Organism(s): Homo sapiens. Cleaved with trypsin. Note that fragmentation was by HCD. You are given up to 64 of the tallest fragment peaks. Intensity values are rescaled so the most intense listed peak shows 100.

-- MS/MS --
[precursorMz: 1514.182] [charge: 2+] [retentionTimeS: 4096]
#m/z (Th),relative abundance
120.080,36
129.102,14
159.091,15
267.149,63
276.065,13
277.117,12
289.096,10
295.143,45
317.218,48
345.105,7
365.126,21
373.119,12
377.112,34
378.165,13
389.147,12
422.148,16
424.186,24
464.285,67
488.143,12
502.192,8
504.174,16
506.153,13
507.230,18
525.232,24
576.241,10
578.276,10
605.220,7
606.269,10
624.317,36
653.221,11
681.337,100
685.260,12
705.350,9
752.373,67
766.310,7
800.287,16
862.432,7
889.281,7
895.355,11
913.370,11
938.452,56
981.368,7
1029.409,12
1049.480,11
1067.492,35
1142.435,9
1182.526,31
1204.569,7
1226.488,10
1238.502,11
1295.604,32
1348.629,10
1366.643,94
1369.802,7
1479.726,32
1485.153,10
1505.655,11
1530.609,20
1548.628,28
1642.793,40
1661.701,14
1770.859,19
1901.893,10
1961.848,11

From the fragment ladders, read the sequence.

Precursor m/z 1514.182 at 2+ works out to 3026.349 Da neutral mass.

From a start of water plus a proton (19.018), the y ions read from the C-terminal end:
y ion 317.218: +298.200 = residues not identified by this step
y ion 464.285: +147.067 = F
y ion 624.317: +160.032 = C(+57.02)
y ion 681.337: +57.020 = G
y ion 752.373: +71.036 = A
y ion 938.452: +186.079 = W
y ion 1067.492: +129.040 = E
y ion 1182.526: +115.034 = D
y ion 1295.604: +113.078 = L/I
y ion 1366.643: +71.039 = A
y ion 1479.726: +113.083 = L/I
y ion 1642.793: +163.067 = Y
From: last y ion; to: whole peptide (MH+); difference: 1384.56 = residues not identified by this step

b ladder from the N-terminus, baseline proton = 1.007:
b2 295.143: +294.136 = a mass that would fit F + F
b3 424.186: +129.043 = E
b4 525.232: +101.046 = T
b5 685.260: +160.028 = C(+57.02)
b6 800.287: +115.027 = D
b7 913.370: +113.083 = L/I
b9 1142.435: +229.065 = tentatively D + N, order unknown
b ion 1548.628: +406.193 = residues not identified by this step
b ion 1661.701: +113.073 = L/I

From b 1142.435, y 1642.793 and the neutral mass: 243.14 = tentatively D + K, or R + S, order unknown

Result: <294.136>ETC(+57.02)DL<229.065><243.14>YLALDEWAGC(+57.02)F<298.200>, incomplete where a mass is shown. Each L may be isoleucine.

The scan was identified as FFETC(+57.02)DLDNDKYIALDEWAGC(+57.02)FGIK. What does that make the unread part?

The gap of 294.136 is FF, calculated 294.137.
The gap of 229.065 is DN, calculated 229.070.
The gap of 243.14 is DK, calculated 243.122.
The gap of 298.200 is GIK, calculated 298.200.
Calculated mass 3026.347 Da; observed 3026.349 Da.

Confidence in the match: 0.99
Peak identities: 681.337: y6 | 1366.643: y12 | 752.373: y7 | 464.285: y4 | 267.149: a2 | 938.452: y8 | 317.218: y3 | 295.143: b2 | 1642.793: y14 | 624.317: y5 | 120.080: F immonium | 1067.492: y9 | 377.112: int. TC(+57.02)D | 1295.604: y11 | 1479.726: y13 | 1182.526: y10 | 1548.628: b12 | 424.186: b3 | 525.232: b4 | 365.126: int. GC(+57.02)F | 1530.609: b12-H2O | 1770.859: y15 | 507.230: b4-H2O | 422.148: int. GC(+57.02)FG | 800.287: b6 | 504.174: int. C(+57.02)DLD | 159.091: W immonium | 1661.701: b13 | 129.102: y1-H2O | 506.153: int. ETC(+57.02)D | 378.165: int. FET | 276.065: int. C(+57.02)D | 277.117: int. FE | 389.147: int. C(+57.02)DL | 685.260: b5 | 1049.480: y9-H2O | 895.355: b7-H2O | 1505.655: parent-NH3(2+) | 913.370: b7 | 1348.629: y12-H2O | 289.096: int. AGC(+57.02) | 1142.435: b9 | 502.192: int. DEWA | 766.310: b12-NH3(2+) | 345.105: int. DND